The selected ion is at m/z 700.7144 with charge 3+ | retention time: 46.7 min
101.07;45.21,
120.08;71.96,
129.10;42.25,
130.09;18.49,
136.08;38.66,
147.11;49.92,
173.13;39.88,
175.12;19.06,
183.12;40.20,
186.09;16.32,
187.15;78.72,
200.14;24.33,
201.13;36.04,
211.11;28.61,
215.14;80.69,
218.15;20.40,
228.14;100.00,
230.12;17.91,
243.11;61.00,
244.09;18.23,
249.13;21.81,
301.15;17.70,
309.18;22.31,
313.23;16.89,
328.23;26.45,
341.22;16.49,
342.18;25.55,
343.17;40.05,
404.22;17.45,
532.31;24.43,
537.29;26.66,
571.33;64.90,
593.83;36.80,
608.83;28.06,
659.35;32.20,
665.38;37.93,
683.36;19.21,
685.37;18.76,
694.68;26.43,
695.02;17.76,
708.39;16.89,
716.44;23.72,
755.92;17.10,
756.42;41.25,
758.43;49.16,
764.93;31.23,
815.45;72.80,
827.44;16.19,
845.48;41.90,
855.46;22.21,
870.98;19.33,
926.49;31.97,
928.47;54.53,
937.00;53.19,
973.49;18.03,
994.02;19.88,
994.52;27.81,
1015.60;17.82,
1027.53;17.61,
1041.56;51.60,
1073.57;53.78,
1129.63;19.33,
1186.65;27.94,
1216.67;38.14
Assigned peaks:
- 147.11: y1
- 404.22: y3
- 532.31: y4
- 716.44: y6
- 845.48: y7
- 1129.63: y10
- 1216.67: y11
- 608.83: y11^2
- 665.38: y12^2
- 764.93: y14^2
- 815.45: y15^2
- 937.00: y17^2
- 994.02: y18^2
- 228.14: b2
- 343.17: b3
- 129.10: y1-18
- 130.09: y1-17
- 755.92: y14-18^2
- 756.42: y14-17^2
- 211.11: b2-17
- 200.14: a2
- 301.15: internal TQA
- 313.23: internal ALK
- 101.07: immonium Q
- 994.52: y18^2 M+1
Proposed sequence: LNDQTQALSNGIEALKQEK
Reliability: secure, 99%
Formula: C88H150N26O33
Bonds covered: 13 of 18
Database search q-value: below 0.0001
Protein match: Zinc ABC transporter substrate-binding protein (KII88_09515, A0AB35G1I2)
Order not fixed by the main ion series: Q6-A7, N10-I12, A14-L15, Q17-E18

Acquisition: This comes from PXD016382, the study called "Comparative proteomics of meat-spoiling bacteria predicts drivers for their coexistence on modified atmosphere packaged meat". Sample conditions: material: bacterial cells; medium: meat simulation medium; time: exponential growth phase. The peptides result from digestion with trypsin. Measured on Q Exactive HF-X (HCD).